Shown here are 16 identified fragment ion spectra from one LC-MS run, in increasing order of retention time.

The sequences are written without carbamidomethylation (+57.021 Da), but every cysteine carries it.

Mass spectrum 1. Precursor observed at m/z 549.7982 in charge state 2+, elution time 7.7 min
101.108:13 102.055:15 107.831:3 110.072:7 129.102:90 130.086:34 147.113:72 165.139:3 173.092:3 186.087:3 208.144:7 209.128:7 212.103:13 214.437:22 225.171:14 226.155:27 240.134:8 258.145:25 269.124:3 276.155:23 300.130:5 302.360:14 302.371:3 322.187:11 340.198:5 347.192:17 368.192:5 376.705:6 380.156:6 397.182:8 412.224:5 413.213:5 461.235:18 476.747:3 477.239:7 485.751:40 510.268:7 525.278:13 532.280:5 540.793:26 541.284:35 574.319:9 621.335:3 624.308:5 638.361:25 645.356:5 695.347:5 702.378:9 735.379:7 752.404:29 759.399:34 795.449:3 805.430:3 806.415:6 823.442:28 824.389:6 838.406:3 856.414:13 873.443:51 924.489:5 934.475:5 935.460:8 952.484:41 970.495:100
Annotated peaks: 147.11 y1, 276.16 y2, 347.19 y3, 461.24 y4, 574.32 y5, 645.36 y6, 702.38 y7, 759.40 y8, 873.44 y9, 970.50 y10, 485.75 y10 2+, 226.16 b2, 340.20 b3, 525.28 b6, 638.36 b7, 752.40 b8, 376.71 b8 2+, 823.44 b9, 412.22 b9 2+, 952.48 b10, 476.75 b10 2+, 129.10 y1-H2O, 130.09 y1-NH3, 258.15 y2-H2O, 856.41 y9-NH3, 477.24 y10-NH3 2+, 208.14 b2-H2O, 209.13 b2-NH3, 322.19 b3-H2O, 621.34 b7-NH3, 735.38 b8-NH3, 368.19 b8-NH3 2+, 805.43 b9-H2O, 806.42 b9-NH3, 934.48 b10-H2O, 935.46 b10-NH3, 101.11 a1, 795.45 a9, 924.49 a10, 540.79 parent-H2O 2+, 541.28 parent-NH3 2+, 186.09 int(NA), 212.10 int(PN), 269.12 int(PNG), 300.13 int(NGGA), 397.18 int(PNGGA), 510.27 int(PNGGAI), 102.06 immonium E
Assignment: KPNGGAINAEK 99%
Explained intensity: 89%; Bonds covered: 10 of 10; Order not fixed by the main ion series: none

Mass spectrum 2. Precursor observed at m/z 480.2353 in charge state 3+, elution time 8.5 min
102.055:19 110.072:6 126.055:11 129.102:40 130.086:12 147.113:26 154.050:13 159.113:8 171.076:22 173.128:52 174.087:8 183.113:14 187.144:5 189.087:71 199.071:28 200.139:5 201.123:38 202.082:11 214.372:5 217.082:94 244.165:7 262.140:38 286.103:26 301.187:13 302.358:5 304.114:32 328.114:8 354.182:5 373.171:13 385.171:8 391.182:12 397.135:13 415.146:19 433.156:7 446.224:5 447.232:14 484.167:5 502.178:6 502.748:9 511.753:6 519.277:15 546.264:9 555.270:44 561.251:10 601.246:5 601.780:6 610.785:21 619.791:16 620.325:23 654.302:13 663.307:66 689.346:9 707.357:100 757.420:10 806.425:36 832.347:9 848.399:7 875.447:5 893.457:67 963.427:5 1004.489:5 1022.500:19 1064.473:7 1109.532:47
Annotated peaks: 147.11 y1, 262.14 y2, 391.18 y3, 519.28 y4, 620.33 y5, 707.36 y6, 354.18 y6 2+, 806.43 y7, 893.46 y8, 447.23 y8 2+, 1022.50 y9, 511.75 y9 2+, 1109.53 y10, 555.27 y10 2+, 619.79 y11 2+, 663.31 y12 2+, 201.12 b2, 129.10 y1-H2O, 130.09 y1-NH3, 373.17 y3-H2O, 689.35 y6-H2O, 875.45 y8-H2O, 1004.49 y9-H2O, 502.75 y9-H2O 2+, 546.26 y10-H2O 2+, 610.79 y11-H2O 2+, 654.30 y12-H2O 2+, 183.11 b2-H2O, 173.13 a2, 171.08 int(ST-H2O), 189.09 int(ST), 199.07 int(SE-H2O), 217.08 int(SE), 286.10 int(SES-H2O), 304.11 int(SES), 433.16 int(SESE), 446.22 int(STKE), 102.06 immonium E
Assignment: ISESESVSTKEDK 99%
Explained intensity: 83%; Bonds covered: 12 of 12; Order not fixed by the main ion series: none

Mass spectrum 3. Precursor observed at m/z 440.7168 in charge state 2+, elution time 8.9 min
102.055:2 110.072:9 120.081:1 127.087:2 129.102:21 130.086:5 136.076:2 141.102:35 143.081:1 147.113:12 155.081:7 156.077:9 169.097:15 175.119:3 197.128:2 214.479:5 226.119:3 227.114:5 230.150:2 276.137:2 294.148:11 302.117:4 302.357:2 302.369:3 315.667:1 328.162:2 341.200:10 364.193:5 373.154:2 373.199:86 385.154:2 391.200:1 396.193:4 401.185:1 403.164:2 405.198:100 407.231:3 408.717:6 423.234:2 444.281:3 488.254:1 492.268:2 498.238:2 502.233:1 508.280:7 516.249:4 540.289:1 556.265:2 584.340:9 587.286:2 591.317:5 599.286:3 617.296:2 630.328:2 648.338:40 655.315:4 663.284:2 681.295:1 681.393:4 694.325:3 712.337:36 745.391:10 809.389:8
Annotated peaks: 147.11 y1, 294.15 y2, 407.23 y3, 508.28 y4, 655.32 y5, 328.16 y5 2+, 712.34 y6, 809.39 y7, 405.20 y7 2+, 169.10 b2, 226.12 b3, 373.15 b4, 587.29 b6, 129.10 y1-H2O, 130.09 y1-NH3, 230.15 y2-CH4SO, 276.14 y2-H2O, 444.28 y4-CH4SO, 591.32 y5-CH4SO, 648.34 y6-CH4SO, 694.33 y6-H2O, 745.39 y7-CH4SO, 373.20 y7-CH4SO 2+, 396.19 y7-H2O 2+, 141.10 a2, 408.72 parent-CH4SO 2+, 127.09 int(PG-CO), 155.08 int(PG), 302.12 int(PGM[+15.9949]), 403.16 int(PGM[+15.9949]T), 516.25 int(PGM[+15.9949]TL), 663.28 int(PGM[+15.9949]TLM[+15.9949])
Assignment: APGM[+15.9949]TLM[+15.9949]K 99%
Explained intensity: 82%; Bonds covered: 7 of 7; Order not fixed by the main ion series: none

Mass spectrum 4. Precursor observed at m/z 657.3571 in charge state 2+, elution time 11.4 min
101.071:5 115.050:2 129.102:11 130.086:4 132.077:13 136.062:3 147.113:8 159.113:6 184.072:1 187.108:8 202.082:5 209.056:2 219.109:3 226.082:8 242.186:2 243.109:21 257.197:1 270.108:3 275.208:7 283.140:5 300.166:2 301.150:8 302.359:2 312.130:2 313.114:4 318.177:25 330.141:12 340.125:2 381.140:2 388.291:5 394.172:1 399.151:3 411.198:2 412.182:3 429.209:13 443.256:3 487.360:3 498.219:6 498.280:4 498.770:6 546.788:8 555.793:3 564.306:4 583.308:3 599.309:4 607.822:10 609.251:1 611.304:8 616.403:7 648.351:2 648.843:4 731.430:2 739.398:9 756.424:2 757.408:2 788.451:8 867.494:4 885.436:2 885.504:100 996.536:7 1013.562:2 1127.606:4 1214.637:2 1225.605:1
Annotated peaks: 147.11 y1, 275.21 y2, 388.29 y3, 487.36 y4, 616.40 y5, 731.43 y6, 788.45 y7, 885.50 y8, 443.26 y8 2+, 1013.56 y9, 1127.61 y10, 564.31 y10 2+, 1214.64 y11, 607.82 y11 2+, 187.11 b2, 301.15 b3, 429.21 b4, 129.10 y1-H2O, 130.09 y1-NH3, 257.20 y2-H2O, 867.49 y8-H2O, 996.54 y9-NH3, 498.28 y9-H2O 2+, 498.77 y9-NH3 2+, 555.79 y10-NH3 2+, 599.31 y11-NH3 2+, 283.14 b3-H2O, 411.20 b4-H2O, 412.18 b4-NH3, 159.11 a2, 648.35 parent-H2O 2+, 648.84 parent-NH3 2+, 184.07 int(SN-H2O), 202.08 int(SN), 242.19 int(LK), 243.11 int(NQ), 270.11 int(PGD), 312.13 int(SNQ-H2O), 330.14 int(SNQ), 399.15 int(PGDE), 498.22 int(PGDEV), 611.30 int(PGDEVL), 101.07 immonium Q
Assignment: VSNQPGDEVLKK 99%
Explained intensity: 78%; Bonds covered: 11 of 11; Order not fixed by the main ion series: none

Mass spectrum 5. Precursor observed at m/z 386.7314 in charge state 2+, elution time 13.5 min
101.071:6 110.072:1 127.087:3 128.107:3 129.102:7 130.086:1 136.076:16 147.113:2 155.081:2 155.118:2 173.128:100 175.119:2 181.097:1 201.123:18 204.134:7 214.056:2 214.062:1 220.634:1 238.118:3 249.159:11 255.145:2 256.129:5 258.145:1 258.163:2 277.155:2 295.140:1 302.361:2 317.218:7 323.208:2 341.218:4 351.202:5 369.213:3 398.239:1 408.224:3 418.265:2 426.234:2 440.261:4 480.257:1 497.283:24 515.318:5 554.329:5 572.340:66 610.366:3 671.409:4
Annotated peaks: 147.11 y1, 204.13 y2, 317.22 y3, 418.27 y4, 515.32 y5, 258.16 y5 2+, 572.34 y6, 671.41 y7, 201.12 b2, 258.15 b3, 129.10 y1-H2O, 130.09 y1-NH3, 249.16 y5-H2O 2+, 554.33 y6-H2O, 173.13 a2, 127.09 int(GP-CO), 155.08 int(GP), 238.12 int(GPT-H2O), 256.13 int(GPT), 369.21 int(GPTL)
Assignment: TVGPTLGK 99%
Explained intensity: 74%; Bonds covered: 7 of 7; Order not fixed by the main ion series: none

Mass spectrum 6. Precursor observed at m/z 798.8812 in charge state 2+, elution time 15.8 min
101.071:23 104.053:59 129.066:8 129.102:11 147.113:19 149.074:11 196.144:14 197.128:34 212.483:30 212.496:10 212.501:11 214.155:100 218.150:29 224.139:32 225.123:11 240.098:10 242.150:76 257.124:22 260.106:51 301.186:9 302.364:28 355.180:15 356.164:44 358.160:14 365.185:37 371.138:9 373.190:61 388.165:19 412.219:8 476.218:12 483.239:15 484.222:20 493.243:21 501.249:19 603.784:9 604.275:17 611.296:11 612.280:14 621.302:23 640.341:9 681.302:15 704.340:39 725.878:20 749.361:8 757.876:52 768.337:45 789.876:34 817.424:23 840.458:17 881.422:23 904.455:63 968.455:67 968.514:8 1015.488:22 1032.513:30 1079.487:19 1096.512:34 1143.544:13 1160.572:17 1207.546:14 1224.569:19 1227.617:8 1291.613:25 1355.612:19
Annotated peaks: 147.11 y1, 218.15 y2, 365.19 y3, 493.24 y4, 621.30 y5, 768.34 y6, 881.42 y7, 968.46 y8, 1096.51 y9, 1224.57 y10, 1355.61 y11, 242.15 b2, 373.19 b3, 501.25 b4, 129.10 y1-H2O, 301.19 y3-CH4SO, 476.22 y4-NH3, 604.28 y5-NH3, 704.34 y6-CH4SO, 817.42 y7-CH4SO, 904.46 y8-CH4SO, 1032.51 y9-CH4SO, 1079.49 y9-NH3, 1160.57 y10-CH4SO, 1207.55 y10-NH3, 603.78 y10-H2O 2+, 1291.61 y11-CH4SO, 224.14 b2-H2O, 225.12 b2-NH3, 355.18 b3-H2O, 356.16 b3-NH3, 483.24 b4-H2O, 484.22 b4-NH3, 611.30 b5-H2O, 612.28 b5-NH3, 101.07 a1, 214.16 a2, 789.88 parent-H2O 2+, 257.12 int(QQ), 260.11 int(MQ), 388.17 int(MQQ), 104.05 immonium M
Assignment: QLMQQSIM[+15.9949]QQM[+15.9949]AK 99%
Explained intensity: 78%; Bonds covered: 11 of 12; Order not fixed by the main ion series: Q1-L2

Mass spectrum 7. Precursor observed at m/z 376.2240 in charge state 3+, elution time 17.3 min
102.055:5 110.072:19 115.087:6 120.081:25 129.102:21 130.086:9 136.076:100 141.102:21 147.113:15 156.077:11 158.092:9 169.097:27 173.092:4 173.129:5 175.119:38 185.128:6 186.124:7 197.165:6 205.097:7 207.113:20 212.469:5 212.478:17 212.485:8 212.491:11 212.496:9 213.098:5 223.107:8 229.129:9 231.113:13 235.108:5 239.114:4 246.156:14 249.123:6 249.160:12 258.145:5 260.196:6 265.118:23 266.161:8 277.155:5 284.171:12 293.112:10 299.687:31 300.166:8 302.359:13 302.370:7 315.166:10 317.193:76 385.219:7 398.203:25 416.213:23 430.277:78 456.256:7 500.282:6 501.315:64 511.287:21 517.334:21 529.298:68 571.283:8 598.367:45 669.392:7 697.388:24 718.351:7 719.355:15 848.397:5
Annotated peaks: 175.12 y1, 246.16 y2, 317.19 y3, 430.28 y4, 501.32 y5, 598.37 y6, 299.69 y6 2+, 186.12 b2, 315.17 b3, 416.21 b4, 529.30 b5, 697.39 b7, 158.09 y1-NH3, 229.13 y2-NH3, 300.17 y3-NH3, 169.10 b2-NH3, 398.20 b4-H2O, 511.29 b5-H2O, 669.39 a7, 185.13 int(AI), 102.06 immonium E
Assignment: KGETLPAIAAR 99%
Explained intensity: 53%; Bonds covered: 9 of 10; Order not fixed by the main ion series: K1-G2

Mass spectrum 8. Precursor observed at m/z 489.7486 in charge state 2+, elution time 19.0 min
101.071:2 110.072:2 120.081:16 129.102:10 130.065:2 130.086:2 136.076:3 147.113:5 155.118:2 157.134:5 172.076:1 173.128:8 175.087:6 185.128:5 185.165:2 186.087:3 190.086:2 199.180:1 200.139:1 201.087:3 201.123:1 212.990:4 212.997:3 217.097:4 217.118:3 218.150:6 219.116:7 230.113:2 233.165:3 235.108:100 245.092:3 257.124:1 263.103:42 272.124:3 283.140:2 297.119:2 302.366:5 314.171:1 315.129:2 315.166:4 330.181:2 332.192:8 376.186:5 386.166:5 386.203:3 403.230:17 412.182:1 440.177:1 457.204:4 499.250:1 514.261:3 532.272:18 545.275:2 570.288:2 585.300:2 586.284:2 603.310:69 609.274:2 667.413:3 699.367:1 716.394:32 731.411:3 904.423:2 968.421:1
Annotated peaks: 147.11 y1, 218.15 y2, 332.19 y3, 403.23 y4, 532.27 y5, 603.31 y6, 716.39 y7, 263.10 b2, 376.19 b3, 129.10 y1-H2O, 130.09 y1-NH3, 200.14 y2-H2O, 201.12 y2-NH3, 315.17 y3-NH3, 386.20 y4-NH3, 514.26 y5-H2O, 585.30 y6-H2O, 586.28 y6-NH3, 699.37 y7-NH3, 245.09 b2-H2O, 235.11 a2, 157.13 int(IA-CO), 185.13 int(IA), 186.09 int(AN), 201.09 int(AE), 257.12 int(ANA), 272.12 int(AEA), 297.12 int(EAN-H2O), 314.17 int(IAE), 315.13 int(EAN), 386.17 int(AEAN), 120.08 immonium F
Assignment: DFIAEANAK 99%
Explained intensity: 81%; Bonds covered: 7 of 8; Order not fixed by the main ion series: D1-F2

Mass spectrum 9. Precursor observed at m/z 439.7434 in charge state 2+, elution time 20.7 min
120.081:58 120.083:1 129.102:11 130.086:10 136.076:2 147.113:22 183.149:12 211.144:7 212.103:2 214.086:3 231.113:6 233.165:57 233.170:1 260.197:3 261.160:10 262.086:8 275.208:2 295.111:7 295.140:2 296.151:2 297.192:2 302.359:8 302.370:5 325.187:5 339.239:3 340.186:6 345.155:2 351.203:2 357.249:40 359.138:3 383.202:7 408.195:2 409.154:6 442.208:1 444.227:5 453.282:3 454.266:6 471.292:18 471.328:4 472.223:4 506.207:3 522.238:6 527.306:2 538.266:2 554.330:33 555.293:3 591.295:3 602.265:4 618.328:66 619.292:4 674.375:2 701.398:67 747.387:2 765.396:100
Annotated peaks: 147.11 y1, 260.20 y2, 357.25 y3, 471.29 y4, 618.33 y5, 765.40 y6, 383.20 y6 2+, 261.16 b2, 408.20 b3, 522.24 b4, 619.29 b5, 129.10 y1-H2O, 130.09 y1-NH3, 339.24 y3-H2O, 453.28 y4-H2O, 454.27 y4-NH3, 554.33 y5-CH4SO, 701.40 y6-CH4SO, 351.20 y6-CH4SO 2+, 555.29 b5-CH4SO, 602.27 b5-NH3, 233.17 a2, 591.30 a5, 183.15 int(PI-CO), 211.14 int(PI), 212.10 int(NP), 262.09 int(M[+15.9949]N), 295.11 int(FM[+15.9949]), 325.19 int(NPI), 359.14 int(M[+15.9949]NP), 409.15 int(FM[+15.9949]N), 472.22 int(M[+15.9949]NPI), 506.21 int(FM[+15.9949]NP), 120.08 immonium F
Assignment: IFM[+15.9949]NPIK 99%
Explained intensity: 91%; Bonds covered: 6 of 6; Order not fixed by the main ion series: none

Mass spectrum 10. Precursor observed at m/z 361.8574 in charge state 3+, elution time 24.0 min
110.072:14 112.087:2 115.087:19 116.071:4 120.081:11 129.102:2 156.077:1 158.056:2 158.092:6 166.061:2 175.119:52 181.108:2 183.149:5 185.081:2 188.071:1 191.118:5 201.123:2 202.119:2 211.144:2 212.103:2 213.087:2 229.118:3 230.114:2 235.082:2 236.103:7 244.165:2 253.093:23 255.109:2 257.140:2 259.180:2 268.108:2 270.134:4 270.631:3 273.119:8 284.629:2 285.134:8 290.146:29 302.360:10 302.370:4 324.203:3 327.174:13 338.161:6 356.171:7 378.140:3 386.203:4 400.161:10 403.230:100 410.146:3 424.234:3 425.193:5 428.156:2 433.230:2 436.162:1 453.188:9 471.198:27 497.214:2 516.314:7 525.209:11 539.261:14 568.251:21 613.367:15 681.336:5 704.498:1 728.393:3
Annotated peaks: 175.12 y1, 290.15 y2, 403.23 y3, 202.12 y3 2+, 516.31 y4, 613.37 y5, 728.39 y6, 433.23 y7 2+, 356.17 b3, 471.20 b4, 236.10 b4 2+, 568.25 b5, 284.63 b5 2+, 681.34 b6, 158.09 y1-NH3, 273.12 y2-NH3, 386.20 y3-NH3, 338.16 b3-H2O, 453.19 b4-H2O, 191.12 a2, 183.15 int(PL-CO), 201.12 int(LD-CO), 211.14 int(PL), 213.09 int(DP), 229.12 int(LD), 253.09 int(HD), 257.14 int(FH-CO), 285.13 int(FH), 400.16 int(FHD), 497.21 int(FHDP), 110.07 immonium H, 112.09 immonium R-NH3, 120.08 immonium F
Assignment: AFHDPLLDR 99%
Explained intensity: 76%; Bonds covered: 7 of 8; Order not fixed by the main ion series: A1-F2

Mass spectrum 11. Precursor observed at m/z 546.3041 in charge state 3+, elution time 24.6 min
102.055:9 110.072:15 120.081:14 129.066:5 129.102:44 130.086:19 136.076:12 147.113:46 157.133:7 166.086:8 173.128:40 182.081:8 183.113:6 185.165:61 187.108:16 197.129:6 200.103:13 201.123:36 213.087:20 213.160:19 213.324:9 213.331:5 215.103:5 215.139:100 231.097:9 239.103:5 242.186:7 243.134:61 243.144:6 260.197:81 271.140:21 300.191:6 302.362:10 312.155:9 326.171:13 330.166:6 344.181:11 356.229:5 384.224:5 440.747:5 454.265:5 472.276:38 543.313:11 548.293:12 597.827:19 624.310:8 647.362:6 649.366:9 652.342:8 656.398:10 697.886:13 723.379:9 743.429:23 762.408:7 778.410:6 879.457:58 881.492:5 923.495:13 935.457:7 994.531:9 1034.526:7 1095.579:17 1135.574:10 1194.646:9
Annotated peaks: 147.11 y1, 260.20 y2, 472.28 y4, 543.31 y5, 656.40 y6, 743.43 y7, 440.75 y8 2+, 994.53 y9, 1095.58 y10, 548.29 y10 2+, 1194.65 y11, 597.83 y11 2+, 647.36 y12 2+, 697.89 y13 2+, 762.41 y14 2+, 243.13 b2, 344.18 b3, 129.10 y1-H2O, 130.09 y1-NH3, 242.19 y2-H2O, 454.27 y4-H2O, 326.17 b3-H2O, 215.14 a2, 173.13 int(TV-CO), 183.11 int(TV-H2O), 201.12 int(TV), 213.09 int(PD), 231.10 int(ET), 300.19 int(TVV), 312.16 int(ETV-H2O), 330.17 int(ETV), 102.06 immonium E, 110.07 immonium H
Assignment: IETVVTNHSLAPDLK 99%
Explained intensity: 66%; Bonds covered: 13 of 14; Order not fixed by the main ion series: P12-D13

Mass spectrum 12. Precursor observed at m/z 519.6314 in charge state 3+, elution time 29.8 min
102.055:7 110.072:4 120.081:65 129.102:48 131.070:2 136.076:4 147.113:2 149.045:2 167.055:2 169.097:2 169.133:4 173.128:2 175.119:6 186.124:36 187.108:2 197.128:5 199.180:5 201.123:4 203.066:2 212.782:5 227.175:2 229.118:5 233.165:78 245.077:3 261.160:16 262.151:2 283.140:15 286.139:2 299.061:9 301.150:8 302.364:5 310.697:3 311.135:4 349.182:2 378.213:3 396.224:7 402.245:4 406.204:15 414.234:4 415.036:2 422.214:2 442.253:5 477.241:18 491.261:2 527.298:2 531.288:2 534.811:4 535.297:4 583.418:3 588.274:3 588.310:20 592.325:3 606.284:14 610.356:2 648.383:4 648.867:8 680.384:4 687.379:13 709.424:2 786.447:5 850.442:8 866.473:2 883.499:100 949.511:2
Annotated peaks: 175.12 y1, 402.25 y3, 531.29 y4, 588.31 y5, 687.38 y6, 786.45 y7, 883.50 y8, 442.25 y8 2+, 534.81 y10 2+, 592.33 y11 2+, 648.87 y12 2+, 261.16 b2, 866.47 y8-NH3, 233.17 a2, 169.13 int(PV-CO), 186.12 int(GK), 197.13 int(PV), 199.18 int(IL-CO), 201.12 int(LD-CO), 227.18 int(IL), 229.12 int(LD), 286.14 int(LDG), 301.15 int(DGK), 414.23 int(LDGK), 102.06 immonium E, 120.08 immonium F
Assignment: FILDGKPVVGENIR 99%
Explained intensity: 66%; Bonds covered: 10 of 13; Order not fixed by the main ion series: F1-I2, G5-K6, N12-I13

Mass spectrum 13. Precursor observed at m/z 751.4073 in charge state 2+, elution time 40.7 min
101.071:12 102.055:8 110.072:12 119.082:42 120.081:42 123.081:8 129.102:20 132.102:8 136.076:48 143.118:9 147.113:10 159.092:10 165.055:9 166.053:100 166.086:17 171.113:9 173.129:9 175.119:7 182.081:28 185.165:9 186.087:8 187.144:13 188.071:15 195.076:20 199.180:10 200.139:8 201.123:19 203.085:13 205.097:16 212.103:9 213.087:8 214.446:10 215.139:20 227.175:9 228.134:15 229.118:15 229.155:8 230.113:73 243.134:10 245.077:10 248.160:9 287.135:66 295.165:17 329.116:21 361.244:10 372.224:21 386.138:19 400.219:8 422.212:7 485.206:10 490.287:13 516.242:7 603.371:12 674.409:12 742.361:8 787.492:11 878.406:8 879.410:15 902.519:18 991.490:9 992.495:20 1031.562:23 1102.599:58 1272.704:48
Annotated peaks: 147.11 y1, 248.16 y2, 361.24 y3, 490.29 y4, 603.37 y5, 674.41 y6, 787.49 y7, 902.52 y8, 1031.56 y9, 1102.60 y10, 1272.70 y12, 230.11 b2, 287.14 b3, 400.22 b4, 129.10 y1-H2O, 212.10 b2-H2O, 213.09 b2-NH3, 372.22 a4, 101.07 immonium Q, 102.06 immonium E
Assignment: TQGIAEDLALEITK 99%
Explained intensity: 38%; Bonds covered: 12 of 13; Order not fixed by the main ion series: T1-Q2

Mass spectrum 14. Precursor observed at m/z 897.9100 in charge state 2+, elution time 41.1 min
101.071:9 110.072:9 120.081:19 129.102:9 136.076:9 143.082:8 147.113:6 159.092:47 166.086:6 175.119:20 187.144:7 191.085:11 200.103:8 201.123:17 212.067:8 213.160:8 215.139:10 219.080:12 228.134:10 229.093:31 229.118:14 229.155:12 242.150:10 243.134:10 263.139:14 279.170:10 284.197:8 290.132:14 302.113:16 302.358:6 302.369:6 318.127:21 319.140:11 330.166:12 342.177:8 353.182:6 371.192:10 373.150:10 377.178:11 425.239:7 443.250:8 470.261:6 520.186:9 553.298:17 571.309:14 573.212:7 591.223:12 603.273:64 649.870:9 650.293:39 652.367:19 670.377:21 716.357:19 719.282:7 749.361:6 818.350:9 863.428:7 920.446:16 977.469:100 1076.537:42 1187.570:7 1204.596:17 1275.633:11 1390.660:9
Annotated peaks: 175.12 y1, 377.18 y3, 603.27 y5, 716.36 y6, 863.43 y7, 920.45 y8, 977.47 y9, 1076.54 y10, 1204.60 y11, 1275.63 y12, 1390.66 y13, 219.08 b2, 520.19 b4, 591.22 b5, 719.28 b6, 818.35 b7, 1187.57 y11-NH3, 573.21 b5-H2O, 191.09 a2, 200.10 int(AQ), 228.13 int(QV), 290.13 int(MW-CO), 302.11 int(WD), 318.13 int(MW), 342.18 int(QVGG), 373.15 int(WDA), 101.07 immonium Q, 120.08 immonium F, 159.09 immonium W
Assignment: SMWDAQVGGFLPESDR 99%
Explained intensity: 58%; Bonds covered: 12 of 15; Order not fixed by the main ion series: S1-M2, P12-E13, S14-D15

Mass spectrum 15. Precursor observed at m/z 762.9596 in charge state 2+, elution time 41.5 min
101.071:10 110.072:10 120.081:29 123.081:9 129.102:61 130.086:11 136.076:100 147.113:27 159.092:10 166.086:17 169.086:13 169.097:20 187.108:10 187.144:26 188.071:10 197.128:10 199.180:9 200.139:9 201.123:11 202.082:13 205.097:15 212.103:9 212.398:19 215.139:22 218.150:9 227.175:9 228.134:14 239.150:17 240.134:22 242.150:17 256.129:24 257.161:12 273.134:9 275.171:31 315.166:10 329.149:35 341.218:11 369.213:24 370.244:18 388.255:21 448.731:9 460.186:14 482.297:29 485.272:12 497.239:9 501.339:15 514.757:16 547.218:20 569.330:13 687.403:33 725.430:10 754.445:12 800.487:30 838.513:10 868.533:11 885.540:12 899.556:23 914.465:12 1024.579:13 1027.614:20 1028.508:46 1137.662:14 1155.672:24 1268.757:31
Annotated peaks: 147.11 y1, 218.15 y2, 275.17 y3, 388.26 y4, 501.34 y5, 687.40 y7, 800.49 y8, 899.56 y9, 1027.61 y10, 1155.67 y11, 1268.76 y12, 257.16 b2, 370.24 b3, 725.43 b6, 838.51 b7, 1024.58 b9, 1137.66 b10, 569.33 b10 2+, 129.10 y1-H2O, 130.09 y1-NH3, 200.14 y2-H2O, 201.12 y2-NH3, 239.15 b2-H2O, 240.13 b2-NH3, 754.45 parent-NH3 2+, 242.15 int(LGA), 341.22 int(QVI), 101.07 immonium Q
Assignment: KQIQQVIGEILGAK 99%
Explained intensity: 45%; Bonds covered: 11 of 13; Order not fixed by the main ion series: K1-Q2, G8-E9

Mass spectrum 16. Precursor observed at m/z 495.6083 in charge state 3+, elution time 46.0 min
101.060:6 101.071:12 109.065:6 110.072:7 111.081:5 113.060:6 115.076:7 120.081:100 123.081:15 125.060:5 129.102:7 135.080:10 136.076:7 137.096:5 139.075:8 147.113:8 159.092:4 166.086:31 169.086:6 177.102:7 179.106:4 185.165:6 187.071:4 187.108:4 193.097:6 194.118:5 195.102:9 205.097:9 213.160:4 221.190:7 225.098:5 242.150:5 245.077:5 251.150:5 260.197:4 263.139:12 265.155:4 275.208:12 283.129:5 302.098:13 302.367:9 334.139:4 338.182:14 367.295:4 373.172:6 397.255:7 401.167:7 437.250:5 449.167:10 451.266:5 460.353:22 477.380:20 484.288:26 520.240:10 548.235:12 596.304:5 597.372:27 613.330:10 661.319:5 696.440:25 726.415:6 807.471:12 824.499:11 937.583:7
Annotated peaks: 147.11 y1, 260.20 y2, 397.26 y3, 484.29 y4, 597.37 y5, 696.44 y6, 824.50 y7, 937.58 y8, 205.10 b2, 334.14 b3, 449.17 b4, 548.24 b5, 661.32 b6, 129.10 y1-H2O, 807.47 y7-NH3, 177.10 a2, 520.24 a5, 185.17 int(VL-CO), 187.07 int(GE), 213.16 int(VL), 225.10 int(SH), 242.15 int(LQ), 245.08 int(ED), 251.15 int(HI), 302.10 int(GED), 338.18 int(ISH), 401.17 int(GEDV), 437.25 int(VISH), 451.27 int(ISHI), 101.07 immonium Q, 110.07 immonium H, 120.08 immonium F
Assignment: FGEDVLQVISHIK 99%
Explained intensity: 59%; Bonds covered: 11 of 12; Order not fixed by the main ion series: F1-G2

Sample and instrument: Organism: Legionella pneumophila. The digestion used trypsin. Instrument: Q Exactive; fragmentation: HCD.